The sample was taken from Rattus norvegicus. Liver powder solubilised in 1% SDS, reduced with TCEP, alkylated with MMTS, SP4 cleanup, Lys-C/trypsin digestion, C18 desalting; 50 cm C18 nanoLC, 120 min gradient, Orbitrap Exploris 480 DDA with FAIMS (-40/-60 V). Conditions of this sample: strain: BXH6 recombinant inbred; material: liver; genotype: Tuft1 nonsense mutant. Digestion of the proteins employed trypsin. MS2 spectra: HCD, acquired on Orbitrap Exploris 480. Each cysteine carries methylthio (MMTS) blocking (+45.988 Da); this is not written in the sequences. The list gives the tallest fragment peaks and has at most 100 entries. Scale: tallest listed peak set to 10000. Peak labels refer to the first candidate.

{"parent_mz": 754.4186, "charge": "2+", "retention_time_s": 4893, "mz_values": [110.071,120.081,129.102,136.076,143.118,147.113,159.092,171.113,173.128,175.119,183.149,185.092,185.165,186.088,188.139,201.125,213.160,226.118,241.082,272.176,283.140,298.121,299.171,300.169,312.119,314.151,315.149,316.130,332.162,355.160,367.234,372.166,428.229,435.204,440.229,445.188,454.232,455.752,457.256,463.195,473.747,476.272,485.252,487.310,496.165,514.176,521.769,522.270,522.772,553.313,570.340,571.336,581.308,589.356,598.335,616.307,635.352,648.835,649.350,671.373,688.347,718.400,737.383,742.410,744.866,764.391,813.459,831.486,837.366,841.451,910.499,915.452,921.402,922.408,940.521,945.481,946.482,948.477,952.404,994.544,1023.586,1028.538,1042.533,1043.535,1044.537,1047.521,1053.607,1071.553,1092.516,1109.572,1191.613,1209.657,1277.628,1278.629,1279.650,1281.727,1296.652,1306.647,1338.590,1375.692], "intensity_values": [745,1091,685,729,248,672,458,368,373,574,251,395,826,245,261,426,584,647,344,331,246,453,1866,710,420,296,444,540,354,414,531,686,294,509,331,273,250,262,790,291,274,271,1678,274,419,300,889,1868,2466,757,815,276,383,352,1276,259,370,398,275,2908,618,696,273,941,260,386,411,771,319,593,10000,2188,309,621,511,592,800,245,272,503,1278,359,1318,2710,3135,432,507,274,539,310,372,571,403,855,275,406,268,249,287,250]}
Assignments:
| m/z | ion |
|---|---|
| 147.11 | y1 +K |
| 671.37 | y6 |
| 742.41 | y7 +A |
| 910.50 | y9 +PA |
| 455.75 | y9²⁺ |
| 1023.59 | y10 +L |
| 1209.66 | y11 +W |
| 171.11 | b2 +LG |
| 299.17 | b3 +Q |
| 485.25 | b4 +W |
| 598.34 | b5 +L |
| 129.10 | y1-H2O |
| 581.31 | b5-NH3 |
| 143.12 | a2 |
| 457.26 | a4 |
| 570.34 | a5 |
| 226.12 | internal APG |
| 283.14 | internal PGQ |
| 372.17 | internal GQW |
| 428.23 | internal QWL |
| 522.27 | internal PAAPGQ |
| 159.09 | imm(W) |
Candidates, best first: {"LGQWLPAAPGQLEK": "99%"}
Modified residues: none
Monoisotopic mass: 1506.8195 Da
Share of listed intensity explained: 40%
Cleavages seen: 7 of 13
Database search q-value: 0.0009
Neutral mass: 1506.823 Da
Residues whose order the peaks leave open: L1-G2, P6-A7, P9-E13